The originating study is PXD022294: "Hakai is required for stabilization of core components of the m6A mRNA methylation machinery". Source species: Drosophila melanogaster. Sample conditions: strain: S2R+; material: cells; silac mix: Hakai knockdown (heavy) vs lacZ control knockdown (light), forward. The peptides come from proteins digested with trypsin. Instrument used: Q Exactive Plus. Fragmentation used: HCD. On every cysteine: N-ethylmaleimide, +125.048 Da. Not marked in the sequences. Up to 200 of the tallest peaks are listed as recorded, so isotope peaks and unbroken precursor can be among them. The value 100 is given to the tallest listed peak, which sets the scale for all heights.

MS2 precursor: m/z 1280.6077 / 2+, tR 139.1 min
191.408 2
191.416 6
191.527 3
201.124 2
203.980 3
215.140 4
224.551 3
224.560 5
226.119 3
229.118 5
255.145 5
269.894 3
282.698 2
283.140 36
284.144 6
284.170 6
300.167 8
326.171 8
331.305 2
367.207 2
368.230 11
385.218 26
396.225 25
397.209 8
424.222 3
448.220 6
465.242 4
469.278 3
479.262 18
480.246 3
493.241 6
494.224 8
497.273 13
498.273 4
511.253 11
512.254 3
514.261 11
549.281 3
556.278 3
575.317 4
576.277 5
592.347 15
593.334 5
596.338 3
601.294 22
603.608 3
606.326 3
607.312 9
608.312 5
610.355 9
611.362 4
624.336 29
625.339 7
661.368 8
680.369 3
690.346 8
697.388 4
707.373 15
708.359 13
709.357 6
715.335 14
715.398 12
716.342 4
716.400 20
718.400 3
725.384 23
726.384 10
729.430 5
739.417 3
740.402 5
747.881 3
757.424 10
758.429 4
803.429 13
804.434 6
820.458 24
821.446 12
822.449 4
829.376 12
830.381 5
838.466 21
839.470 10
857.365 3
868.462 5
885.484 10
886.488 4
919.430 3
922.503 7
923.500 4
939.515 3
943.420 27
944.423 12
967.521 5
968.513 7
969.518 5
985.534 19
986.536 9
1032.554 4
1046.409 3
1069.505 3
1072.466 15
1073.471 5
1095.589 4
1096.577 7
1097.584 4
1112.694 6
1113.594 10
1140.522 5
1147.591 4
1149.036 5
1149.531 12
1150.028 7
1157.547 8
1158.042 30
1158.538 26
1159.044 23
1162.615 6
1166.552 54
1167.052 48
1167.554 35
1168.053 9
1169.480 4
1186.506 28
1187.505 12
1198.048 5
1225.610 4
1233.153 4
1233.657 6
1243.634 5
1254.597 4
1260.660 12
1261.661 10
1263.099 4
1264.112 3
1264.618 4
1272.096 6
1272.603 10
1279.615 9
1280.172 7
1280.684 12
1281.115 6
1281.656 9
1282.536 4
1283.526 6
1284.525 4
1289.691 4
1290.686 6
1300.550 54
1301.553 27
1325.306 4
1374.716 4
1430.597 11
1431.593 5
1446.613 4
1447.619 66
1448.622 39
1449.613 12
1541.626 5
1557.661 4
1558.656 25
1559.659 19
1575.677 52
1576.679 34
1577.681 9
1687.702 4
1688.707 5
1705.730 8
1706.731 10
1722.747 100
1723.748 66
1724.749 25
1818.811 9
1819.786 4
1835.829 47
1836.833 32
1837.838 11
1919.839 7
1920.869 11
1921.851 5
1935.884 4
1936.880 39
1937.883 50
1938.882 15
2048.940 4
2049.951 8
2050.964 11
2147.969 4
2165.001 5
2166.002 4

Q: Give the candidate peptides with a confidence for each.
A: DLPANLTLFQFNNENNNSETEK(+8.01)
Probability correct: 0.99

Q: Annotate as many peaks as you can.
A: 1722.747 = y14 | 1447.619 = y12 | 1723.748 = y14 iso1 | 1166.552 = y20++ | 1300.550 = y11 | 1575.677 = y13 | 1937.883 = y16 iso1 | 1167.052 = y20++ iso1 | 1835.829 = y15 | 1936.880 = y16 | 1448.622 = y12 iso1 | 283.140 = int. PAN | 1167.554 = y20++ iso2 | 1576.679 = y13 iso1 | 1836.833 = y15 iso1 | 1158.042 = y20-NH3++ | 624.336 = b6 | 1186.506 = y10 | 943.420 = y8 | 1301.553 = y11 iso1 | 385.218 = y3 | 1158.538 = y20-NH3++ iso1 | 396.225 = int. LPAN | 1724.749 = y14 iso2 | 1558.656 = y13-NH3 | 820.458 = b8-H2O | 725.384 = b7 | 1159.044 = y20-NH3++ iso2 | 601.294 = y5 | 838.466 = b8 | 985.534 = b9 | 1559.659 = y13-NH3 iso1 | 1072.466 = y9 | 707.373 = b7-H2O | 1938.882 = y16 iso2 | 715.335 = y6 | 708.359 = b7-NH3 | 497.273 = int. PANLT | 829.376 = y7 | 1187.505 = y10 iso1 | 821.446 = b8-NH3 | 1260.660 = b11 | 944.423 = y8 iso1 | 511.253 = b5 | 514.261 = y4 | 1430.597 = y12-NH3 | 2050.964 = y17 iso1 | 1837.838 = y15 iso2 | 1272.603 = p-NH3++ iso1 | 1113.594 = b10 | 1261.661 = b11 iso1 | 726.384 = b7 iso1 | 839.470 = b8 iso1 | 1706.731 = y14-NH3 iso1 | 607.312 = b6-NH3 | 986.536 = b9 iso1 | 1818.811 = y15-NH3 | 610.355 = int. PANLTL | 1577.681 = y13 iso2 | 1168.053 = y20++ iso3 | 1705.730 = y14-NH3 | 397.209 = b4 | 494.224 = b5-NH3 | 326.171 = b3 | 2049.951 = y17 | 1157.547 = y20-H2O++ | 968.513 = b9-NH3 | 1919.839 = y16-NH3 | 1096.577 = b10-NH3 | 625.339 = b6 iso1 | 1283.526 = y11-NH3 | 284.170 = y2 | 709.357 = b7-NH3 iso1 | 493.241 = b5-H2O | 1272.096 = p-NH3++ | 284.144 = int. PAN iso1 | 1243.634 = b11-NH3 | 229.118 = b2 | 967.521 = b9-H2O | 608.312 = b6-NH3 iso1 | 1073.471 = y9 iso1 | 830.381 = y7 iso1 | 1431.593 = y12-NH3 iso1 | 969.518 = b9-NH3 iso1 | 716.342 = y6 iso1 | 1169.480 = y10-NH3 | 1374.716 = b12 | 498.273 = int. PANLT iso1 | 1282.536 = y11-H2O | 1097.584 = b10-NH3 iso1 | 697.388 = a7 | 1557.661 = y13-H2O | 1095.589 = b10-H2O | 822.449 = b8-NH3 iso1 | 1284.525 = y11-NH3 iso1 | 611.362 = int. PANLTL iso1 | 215.140 = int. LT | 606.326 = b6-H2O | 596.338 = a6 | 512.254 = b5 iso1 | 201.124 = a2 | 367.207 = y3-H2O

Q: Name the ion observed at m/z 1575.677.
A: You are looking at y13 at m/z 1575.677, which corresponds to the last 13 residues (QFNNENNNSETEK), charge 1+.